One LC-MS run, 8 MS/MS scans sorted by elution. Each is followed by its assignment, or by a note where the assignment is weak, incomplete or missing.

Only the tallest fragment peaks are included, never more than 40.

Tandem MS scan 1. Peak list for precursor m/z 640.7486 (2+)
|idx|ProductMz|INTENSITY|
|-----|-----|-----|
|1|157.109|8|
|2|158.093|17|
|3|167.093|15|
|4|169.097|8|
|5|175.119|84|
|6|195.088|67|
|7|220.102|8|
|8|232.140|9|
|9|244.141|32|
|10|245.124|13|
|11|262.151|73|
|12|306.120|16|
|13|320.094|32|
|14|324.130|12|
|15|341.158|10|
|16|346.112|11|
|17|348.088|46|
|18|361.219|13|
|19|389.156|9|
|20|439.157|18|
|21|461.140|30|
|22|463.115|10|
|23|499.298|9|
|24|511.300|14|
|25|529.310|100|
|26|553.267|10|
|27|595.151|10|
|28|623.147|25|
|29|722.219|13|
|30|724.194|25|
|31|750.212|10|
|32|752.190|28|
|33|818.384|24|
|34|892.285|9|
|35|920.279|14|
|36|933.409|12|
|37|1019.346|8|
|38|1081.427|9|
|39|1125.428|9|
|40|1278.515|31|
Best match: HGEDC(cam)EPAVSR with an aluminium ion in place of three protons (+23.958 Da); the site is not settled (highly likely, 90%)
Protein match: Histidine-rich glycoprotein (hrg, A0A915VF08)
Matched peaks: y1 at 175.12, y2 at 262.15, y3 at 361.22, y5 at 529.31, y7 at 818.38, y8 at 933.41, b2 at 195.09, b3 at 348.09, b4 at 463.12, b5 at 623.15, b6 at 752.19, b8 at 920.28, b9 at 1019.35, y1-18 at 157.11, y1-17 at 158.09, y2-18 at 244.14, y2-17 at 245.12, y5-18 at 511.30, y10-18 at 1125.43, a2 at 167.09, a3 at 320.09, a5 at 595.15, a6 at 724.19, a8 at 892.29, internal PA at 169.10

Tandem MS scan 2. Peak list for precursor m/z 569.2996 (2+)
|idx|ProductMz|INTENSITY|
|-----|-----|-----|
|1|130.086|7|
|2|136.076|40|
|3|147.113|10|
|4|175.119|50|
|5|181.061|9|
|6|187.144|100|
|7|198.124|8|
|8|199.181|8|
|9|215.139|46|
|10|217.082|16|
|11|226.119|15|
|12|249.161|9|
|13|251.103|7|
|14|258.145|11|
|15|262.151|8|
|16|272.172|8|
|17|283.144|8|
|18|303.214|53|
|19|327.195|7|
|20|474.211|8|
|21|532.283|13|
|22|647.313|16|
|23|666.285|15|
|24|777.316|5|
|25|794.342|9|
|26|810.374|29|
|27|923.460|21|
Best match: TLIYGDD(cam)KR (less likely, 35%) / TLIYGD(cam)DKR (less likely, 35%)
These differ only in where the modification sits.
Matched peaks (first sequence): y1 at 175.12, y2 at 303.21, y5 at 647.31, y6 at 810.37, y7 at 923.46, b2 at 215.14, a2 at 187.14, immonium Y at 136.08

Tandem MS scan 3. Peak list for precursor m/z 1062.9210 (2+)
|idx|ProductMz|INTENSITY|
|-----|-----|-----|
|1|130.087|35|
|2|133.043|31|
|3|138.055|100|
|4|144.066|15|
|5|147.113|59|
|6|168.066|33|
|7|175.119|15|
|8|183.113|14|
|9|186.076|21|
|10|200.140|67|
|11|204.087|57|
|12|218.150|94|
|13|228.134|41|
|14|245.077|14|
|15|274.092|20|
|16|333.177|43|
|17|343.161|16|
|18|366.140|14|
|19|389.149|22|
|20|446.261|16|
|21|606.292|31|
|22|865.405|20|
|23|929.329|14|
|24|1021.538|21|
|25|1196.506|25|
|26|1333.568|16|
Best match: NLDEC(cam)C(cam)HSEDSTAC(cam)LN(deam)AK (almost certain, 99%)
Bond coverage: 10 of 17
Protein match: Vitamin D-binding protein (GC, F6T0P6)
Matched peaks: y1 at 147.11, y2 at 218.15, y3 at 333.18, y4 at 446.26, y5 at 606.29, y8 at 865.41, y11 at 1196.51, y12 at 1333.57, b2 at 228.13, b3 at 343.16, b7 at 929.33, y1-17 at 130.09, a2 at 200.14, internal DE at 245.08, internal C(cam)LN(deam) at 389.15, immonium C(cam) at 133.04

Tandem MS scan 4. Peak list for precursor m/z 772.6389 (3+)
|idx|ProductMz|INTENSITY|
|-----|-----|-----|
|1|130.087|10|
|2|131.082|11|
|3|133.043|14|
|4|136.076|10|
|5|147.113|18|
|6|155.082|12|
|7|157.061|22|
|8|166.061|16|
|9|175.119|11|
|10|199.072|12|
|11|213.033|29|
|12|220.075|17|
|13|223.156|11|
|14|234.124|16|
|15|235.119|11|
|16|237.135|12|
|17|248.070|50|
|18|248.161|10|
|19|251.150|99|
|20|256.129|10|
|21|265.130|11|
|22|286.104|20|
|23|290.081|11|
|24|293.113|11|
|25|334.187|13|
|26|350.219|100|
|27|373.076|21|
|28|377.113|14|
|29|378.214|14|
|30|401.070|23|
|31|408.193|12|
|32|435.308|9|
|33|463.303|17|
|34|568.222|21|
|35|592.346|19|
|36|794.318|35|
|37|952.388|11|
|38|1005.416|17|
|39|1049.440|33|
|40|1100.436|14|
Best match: SC(cam)ESDSPFPVHPGTPEC(cam)C(cam)TK and an aluminium ion in place of three protons (+23.958 Da), position not fixed by the fragments (about even, 40%)
Matched peaks: y1 at 147.11, y2 at 248.16, y3 at 408.19, y4 at 568.22, y6 at 794.32, y8 at 952.39, y9 at 1049.44, b2 at 248.07, b3 at 401.07, y1-17 at 130.09, a2 at 220.08, a3 at 373.08, internal PGT at 256.13, internal PVH at 334.19, immonium C(cam) at 133.04

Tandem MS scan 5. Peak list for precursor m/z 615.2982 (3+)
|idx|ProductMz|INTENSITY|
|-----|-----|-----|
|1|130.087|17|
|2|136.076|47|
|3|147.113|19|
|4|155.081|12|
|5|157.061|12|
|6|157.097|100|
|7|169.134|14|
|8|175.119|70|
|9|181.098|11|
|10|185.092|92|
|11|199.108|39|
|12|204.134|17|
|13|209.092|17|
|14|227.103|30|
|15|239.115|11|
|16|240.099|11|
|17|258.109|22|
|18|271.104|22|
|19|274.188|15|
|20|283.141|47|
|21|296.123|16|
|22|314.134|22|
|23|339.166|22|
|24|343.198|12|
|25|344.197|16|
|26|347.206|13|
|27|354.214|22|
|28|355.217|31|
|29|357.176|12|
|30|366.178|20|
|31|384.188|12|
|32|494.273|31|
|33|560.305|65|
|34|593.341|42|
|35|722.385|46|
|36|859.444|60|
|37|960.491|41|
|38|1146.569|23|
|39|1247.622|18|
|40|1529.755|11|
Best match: SPEPGQTWTHEVFTAR as its M+1 isotope (almost certain, 99%)
Bond coverage: 11 of 15
Protein match: AHNAK nucleoprotein (AHNAK, A0A3Q2HJF2)
Matched peaks: y1 at 175.12, y3 at 347.21, y4 at 494.27, y5 at 593.34, y6 at 722.39, y7 at 859.44, y8 at 960.49, y9 at 1146.57, y10 at 1247.62, y13 at 1529.76, b2 at 185.09, b3 at 314.13, b3-18 at 296.12, a2 at 157.10, internal PG at 155.08, internal PE-28 at 199.11, internal PE-18 at 209.09, internal PE at 227.10, internal TH at 239.12, internal PGQ at 283.14, internal HEV at 366.18, internal PGQT at 384.19

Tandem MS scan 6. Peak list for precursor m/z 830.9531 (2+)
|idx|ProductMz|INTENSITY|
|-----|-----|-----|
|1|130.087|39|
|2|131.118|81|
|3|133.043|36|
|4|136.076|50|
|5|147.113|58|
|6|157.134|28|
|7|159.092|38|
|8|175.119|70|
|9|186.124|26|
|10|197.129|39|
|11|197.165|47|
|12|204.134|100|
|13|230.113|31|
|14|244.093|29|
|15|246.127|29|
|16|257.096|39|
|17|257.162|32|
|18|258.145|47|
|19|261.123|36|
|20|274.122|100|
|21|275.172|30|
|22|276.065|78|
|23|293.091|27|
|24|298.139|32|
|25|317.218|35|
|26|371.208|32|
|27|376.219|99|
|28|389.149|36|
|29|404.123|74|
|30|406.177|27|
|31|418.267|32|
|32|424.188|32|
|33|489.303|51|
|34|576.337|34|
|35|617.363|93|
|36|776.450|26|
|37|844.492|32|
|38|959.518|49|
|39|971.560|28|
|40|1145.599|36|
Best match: KLLDNWDSLGTTLGK (highly likely, 90%)
Bond coverage: 6 of 14
Protein match: Apolipoprotein A-I (APOA1, A0A9L0RR06)
Matched peaks: y1 at 147.11, y2 at 204.13, y3 at 317.22, y4 at 418.27, y6 at 576.34, y8 at 776.45, y1-17 at 130.09, y2-18 at 186.12, immonium W at 159.09

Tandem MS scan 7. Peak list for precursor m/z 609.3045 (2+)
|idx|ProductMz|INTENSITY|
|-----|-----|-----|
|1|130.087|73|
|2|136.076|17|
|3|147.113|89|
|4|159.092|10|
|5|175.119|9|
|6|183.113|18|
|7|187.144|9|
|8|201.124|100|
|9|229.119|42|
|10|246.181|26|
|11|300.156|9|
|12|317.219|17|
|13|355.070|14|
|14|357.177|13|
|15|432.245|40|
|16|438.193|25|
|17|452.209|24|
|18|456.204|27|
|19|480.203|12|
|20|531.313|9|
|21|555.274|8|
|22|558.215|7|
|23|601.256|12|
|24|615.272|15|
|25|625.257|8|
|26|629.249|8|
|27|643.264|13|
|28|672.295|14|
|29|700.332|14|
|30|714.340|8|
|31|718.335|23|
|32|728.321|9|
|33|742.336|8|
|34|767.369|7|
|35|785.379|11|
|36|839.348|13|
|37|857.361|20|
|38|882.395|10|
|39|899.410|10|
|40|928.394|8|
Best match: DLATVYVDAVK plus an aluminium ion in place of three protons (+23.958 Da), site not determined (highly likely, 90%)
Protein match: Apolipoprotein A-I (APOA1, A0A9L0RR06)
Matched peaks: y1 at 147.11, y2 at 246.18, y3 at 317.22, y4 at 456.20, y5 at 555.27, y6 at 718.34, b2 at 229.12, b3 at 300.16, y1-17 at 130.09, y4-18 at 438.19, a2 at 201.12, immonium Y at 136.08

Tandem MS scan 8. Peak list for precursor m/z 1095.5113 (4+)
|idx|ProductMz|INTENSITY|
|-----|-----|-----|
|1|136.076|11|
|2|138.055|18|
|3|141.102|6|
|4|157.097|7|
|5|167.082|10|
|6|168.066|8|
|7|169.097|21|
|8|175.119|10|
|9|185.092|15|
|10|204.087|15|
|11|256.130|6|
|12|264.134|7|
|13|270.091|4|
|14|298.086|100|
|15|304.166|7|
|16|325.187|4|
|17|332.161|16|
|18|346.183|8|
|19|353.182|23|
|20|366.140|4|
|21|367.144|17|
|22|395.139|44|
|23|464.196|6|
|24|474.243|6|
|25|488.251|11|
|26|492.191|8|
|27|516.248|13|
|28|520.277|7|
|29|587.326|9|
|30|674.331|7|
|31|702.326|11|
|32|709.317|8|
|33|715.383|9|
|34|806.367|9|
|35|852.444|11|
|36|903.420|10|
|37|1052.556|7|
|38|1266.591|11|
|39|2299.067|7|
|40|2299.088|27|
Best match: C(pyrocam)GPPPPIDNGDITTFPSPAYPPGSTVEYQC(cam)QSLHQLQGNR (about even, 40%)
Matched peaks: y1 at 175.12, y3 at 346.18, y4 at 474.24, y5 at 587.33, y6 at 715.38, y7 at 852.44, y9 at 1052.56, y20 at 2299.09, b3 at 298.09, b4 at 395.14, b5 at 492.19, b7 at 702.33, a3 at 270.09, a4 at 367.14, a5 at 464.20, a7 at 674.33, internal PA-28 at 141.10, internal PS-28 at 157.10, internal PS-18 at 167.08, internal PA at 169.10, internal PS at 185.09, internal SPA at 256.13, internal FPS at 332.16, internal PSPA at 353.18, internal PSPAY at 516.25, internal PPPID at 520.28, immonium Y at 136.08

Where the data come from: The sample is from Equus caballus. The study profiles the equine synovial fluid proteome to find protein markers that separate septic from non-septic joint disease, and osteoarthritis from osteochondrosis. Synovial fluid from clinically diagnosed horses and from healthy abattoir joints was compared by label-free quantitative proteomics. The runs here cover the healthy, osteoarthritis and osteochondrosis groups. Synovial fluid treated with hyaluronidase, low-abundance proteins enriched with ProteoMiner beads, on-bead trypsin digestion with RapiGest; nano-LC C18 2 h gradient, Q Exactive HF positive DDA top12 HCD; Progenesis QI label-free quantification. Sample details: material: synovial fluid; health: healthy; collection: post mortem, abattoir; extract: ProteoMiner low-abundance protein enrichment, on-bead tryptic digest. Enzyme used for proteolysis: trypsin.